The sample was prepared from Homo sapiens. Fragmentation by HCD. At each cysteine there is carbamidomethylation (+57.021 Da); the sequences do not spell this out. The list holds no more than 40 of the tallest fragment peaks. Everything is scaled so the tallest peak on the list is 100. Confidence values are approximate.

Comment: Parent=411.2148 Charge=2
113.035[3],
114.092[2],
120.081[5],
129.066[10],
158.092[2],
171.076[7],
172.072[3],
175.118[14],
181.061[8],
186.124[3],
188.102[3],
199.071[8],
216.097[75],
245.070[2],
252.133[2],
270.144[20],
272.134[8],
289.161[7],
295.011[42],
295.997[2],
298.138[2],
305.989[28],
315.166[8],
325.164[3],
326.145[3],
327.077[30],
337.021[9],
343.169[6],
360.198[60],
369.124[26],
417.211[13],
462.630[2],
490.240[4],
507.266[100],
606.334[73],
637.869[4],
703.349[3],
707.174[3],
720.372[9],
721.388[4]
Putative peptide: TNVFANR [99%]
PTMs: none
Calculated mass: 820.4192 Da
Intensity explained: 63%
Neutral mass: 820.415 Da
Order not fixed by the main ion series: none
Explained peaks:
immonium F 120.081
y1-NH3 158.092
y1 175.118
a2 188.102
b2-NH3 199.071
b2 216.097
y2-NH3 272.134
y2 289.161
b3-NH3 298.138
b3 315.166
y3-NH3 343.169
y3 360.198
y4-NH3 490.240
y4 507.266
y5 606.334
y6-NH3 703.349
y6 720.372